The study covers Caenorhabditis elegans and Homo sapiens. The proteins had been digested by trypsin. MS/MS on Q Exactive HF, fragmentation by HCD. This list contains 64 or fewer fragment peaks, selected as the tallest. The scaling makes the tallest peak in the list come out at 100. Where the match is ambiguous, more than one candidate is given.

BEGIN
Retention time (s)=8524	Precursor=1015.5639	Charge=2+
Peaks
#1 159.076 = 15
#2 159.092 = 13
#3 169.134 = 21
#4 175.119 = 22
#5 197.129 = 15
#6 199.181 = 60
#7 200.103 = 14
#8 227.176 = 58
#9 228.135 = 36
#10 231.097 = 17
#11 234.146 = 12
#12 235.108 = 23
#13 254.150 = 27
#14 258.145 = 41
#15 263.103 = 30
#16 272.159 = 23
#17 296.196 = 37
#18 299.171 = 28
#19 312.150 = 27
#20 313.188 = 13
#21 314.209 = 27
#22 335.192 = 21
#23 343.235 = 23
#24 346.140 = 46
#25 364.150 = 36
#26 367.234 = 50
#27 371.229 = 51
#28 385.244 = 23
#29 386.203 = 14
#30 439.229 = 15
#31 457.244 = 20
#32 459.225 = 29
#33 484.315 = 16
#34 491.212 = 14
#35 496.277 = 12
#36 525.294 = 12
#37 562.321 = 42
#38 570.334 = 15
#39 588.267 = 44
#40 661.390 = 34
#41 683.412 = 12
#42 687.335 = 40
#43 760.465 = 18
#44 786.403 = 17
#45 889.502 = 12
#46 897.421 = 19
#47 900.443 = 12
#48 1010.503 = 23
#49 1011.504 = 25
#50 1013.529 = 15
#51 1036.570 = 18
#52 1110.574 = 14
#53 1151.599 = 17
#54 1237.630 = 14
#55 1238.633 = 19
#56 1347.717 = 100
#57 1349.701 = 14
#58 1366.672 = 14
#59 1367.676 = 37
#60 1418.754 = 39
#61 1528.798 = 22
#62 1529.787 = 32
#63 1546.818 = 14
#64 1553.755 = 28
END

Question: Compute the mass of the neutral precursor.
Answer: 2029.113 Da, from (m/z − 1.00728) × 2.

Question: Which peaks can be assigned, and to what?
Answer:
- int. SA, 159.076
- int. PV-28, 169.134
- int. PV, 197.129
- a2, 199.181
- int. QA, 200.103
- b2, 227.176
- int. VQ, 228.135
- y2, 234.146
- int. DF-28, 235.108
- int. SAV, 258.145
- int. DF, 263.103
- b3-18, 296.196
- int. AVQ, 299.171
- int. VVN, 313.188
- b3, 314.209
- y3, 335.192
- b4-18, 367.234
- int. LSAV, 371.229
- b4, 385.244
- int. SAVQ, 386.203
- int. PVDF, 459.225
- b5, 484.315
- int. VDFE, 491.212
- y5, 562.321
- int. PVDFE, 588.267
- y6, 661.390
- b7, 683.412
- int. PVDFEV, 687.335
- y7, 760.465
- y8, 889.502
- y9, 1036.570
- y10, 1151.599
- y12, 1347.717
- y13, 1418.754
- y14-18, 1528.798
- y14-17, 1529.787
- y14, 1546.818

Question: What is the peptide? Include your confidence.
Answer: ILSAVQAPVDFEVVNLTSK, 99%